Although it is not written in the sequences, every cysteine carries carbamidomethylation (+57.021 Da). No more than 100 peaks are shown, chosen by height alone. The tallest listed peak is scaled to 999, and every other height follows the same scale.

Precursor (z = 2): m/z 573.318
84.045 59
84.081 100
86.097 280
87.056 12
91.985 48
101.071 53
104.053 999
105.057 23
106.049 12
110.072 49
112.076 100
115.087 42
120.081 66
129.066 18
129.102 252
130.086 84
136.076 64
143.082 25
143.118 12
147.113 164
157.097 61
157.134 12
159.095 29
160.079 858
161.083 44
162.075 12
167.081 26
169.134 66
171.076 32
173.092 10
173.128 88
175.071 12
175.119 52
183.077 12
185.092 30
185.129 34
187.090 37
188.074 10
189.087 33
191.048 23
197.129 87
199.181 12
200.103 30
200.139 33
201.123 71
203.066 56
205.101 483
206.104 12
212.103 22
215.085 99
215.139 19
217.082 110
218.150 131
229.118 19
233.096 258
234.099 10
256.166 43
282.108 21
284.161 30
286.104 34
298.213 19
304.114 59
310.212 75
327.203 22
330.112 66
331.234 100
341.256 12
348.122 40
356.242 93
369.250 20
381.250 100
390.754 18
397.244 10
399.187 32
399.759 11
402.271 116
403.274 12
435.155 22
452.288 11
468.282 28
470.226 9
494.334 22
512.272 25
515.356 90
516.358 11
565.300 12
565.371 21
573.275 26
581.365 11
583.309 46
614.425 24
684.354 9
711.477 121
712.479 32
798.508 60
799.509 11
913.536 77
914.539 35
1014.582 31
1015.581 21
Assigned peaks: y1 147.11; y2 218.15; y3 331.23; y4 402.27; y5 515.36; y6 614.43; y7 711.48; y7^2+ 356.24; y8 798.51; y8^2+ 399.76; y9 913.54; y10 1014.58; b2 233.10; b3 348.12; b4 435.16; y1-H2O 129.10; y1-NH3 130.09; y2-H2O 200.14; y2-NH3 201.12; y8-H2O^2+ 390.75; b2-H2O 215.09; b3-H2O 330.11; a2 205.10; int. SP-CO 157.10; int. LA-CO 157.13; int. SP-H2O 167.08; int. PV-CO 169.13; int. DS-CO 175.07; int. SP 185.09; int. LA 185.13; int. TD-CO 189.09; int. PV 197.13; int. DS 203.07; int. TD 217.08; int. ALA 256.17; int. SPV 284.16; int. TDS-H2O 286.10; int. LAL 298.21; int. TDS 304.11; int. PVL 310.21; int. LALA 369.25; int. PVLA 381.25; int. SPVL 397.24; int. DSPV 399.19; int. PVLAL 494.33; int. PVLALA 565.37; imm. K-NH3 84.08; imm. L/I 86.10; imm. M 104.05; imm. M iso1 105.06; a2 iso1 206.10; b2 iso1 234.10; y4 iso1 403.27; y5 iso1 516.36; y7 iso1 712.48; y8 iso1 799.51; y9 iso1 914.54; y10 iso1 1015.58
Sequence: MTDSPVLALAK
Confidence: very strong
Modifications: none | Molecular formula: C50H88N12O16S | Calculated monoisotopic mass: 1144.6162 Da | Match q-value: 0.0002 | Source protein: Succinyl-diaminopimelate desuccinylase (dapE, A0AAW4B0F5) | Organism: Vibrio anguillarum

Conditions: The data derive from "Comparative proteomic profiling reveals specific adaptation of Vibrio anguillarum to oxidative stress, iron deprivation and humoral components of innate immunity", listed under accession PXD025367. Taxonomy: Vibrio anguillarum. The protease here was trypsin. Peptides were fragmented with HCD and the spectra were recorded on Q Exactive.